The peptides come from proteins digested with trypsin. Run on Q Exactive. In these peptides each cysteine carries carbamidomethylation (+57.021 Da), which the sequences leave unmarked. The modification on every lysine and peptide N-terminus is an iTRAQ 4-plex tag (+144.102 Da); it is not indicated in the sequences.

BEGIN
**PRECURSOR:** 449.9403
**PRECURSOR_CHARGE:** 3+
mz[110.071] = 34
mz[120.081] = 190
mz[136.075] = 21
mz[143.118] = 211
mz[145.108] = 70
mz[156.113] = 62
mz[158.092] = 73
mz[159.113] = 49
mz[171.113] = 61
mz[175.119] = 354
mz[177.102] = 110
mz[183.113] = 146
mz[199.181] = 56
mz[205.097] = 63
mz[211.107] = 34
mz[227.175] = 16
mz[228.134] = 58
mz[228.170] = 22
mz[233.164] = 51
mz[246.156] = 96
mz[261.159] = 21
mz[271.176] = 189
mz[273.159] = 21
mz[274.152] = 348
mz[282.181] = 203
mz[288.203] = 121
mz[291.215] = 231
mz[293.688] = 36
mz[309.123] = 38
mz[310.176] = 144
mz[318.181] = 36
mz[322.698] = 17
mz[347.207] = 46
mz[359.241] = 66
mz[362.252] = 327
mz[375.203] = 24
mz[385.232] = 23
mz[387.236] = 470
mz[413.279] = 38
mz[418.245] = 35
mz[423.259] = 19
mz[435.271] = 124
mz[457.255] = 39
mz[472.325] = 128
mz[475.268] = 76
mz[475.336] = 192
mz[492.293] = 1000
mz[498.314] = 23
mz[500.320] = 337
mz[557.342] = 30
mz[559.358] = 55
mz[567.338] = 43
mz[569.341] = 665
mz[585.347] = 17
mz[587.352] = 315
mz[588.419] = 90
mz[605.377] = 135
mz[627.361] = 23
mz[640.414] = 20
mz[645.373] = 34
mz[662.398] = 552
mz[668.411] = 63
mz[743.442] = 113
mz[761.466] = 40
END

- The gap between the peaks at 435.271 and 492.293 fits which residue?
  Gap 57.022: glycine (G), residue mass 57.021.

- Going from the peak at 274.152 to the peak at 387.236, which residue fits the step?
  The observed gap, 113.084, agrees with the residue mass of leucine or isoleucine (L/I), 113.084.

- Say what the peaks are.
  120.081	imm(F)
143.118	int. GL-CO
145.108	intact tag
158.092	y1-NH3
171.113	int. GL
175.119	y1
177.102	int. GF-CO
199.181	int. LL-CO
205.097	int. GF
227.175	int. LL
228.134	int. GLG
233.164	int. FL-CO
246.156	a1
261.159	int. FL
271.176	y2-NH3
274.152	b1
288.203	y2
318.181	int. LGF
359.241	a2
375.203	int. GLGF
387.236	b2
413.279	int. LLSV
418.245	y3-NH3
435.271	y3
472.325	a3
475.268	y4-NH3
492.293	y4
500.320	b3
559.358	a4
569.341	b4-H2O
587.352	b4
605.377	y5
645.373	y6-NH3
662.398	y6
668.411	b5-H2O
743.442	b6
761.466	y7

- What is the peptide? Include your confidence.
  ELLSVGLGFLR, 99%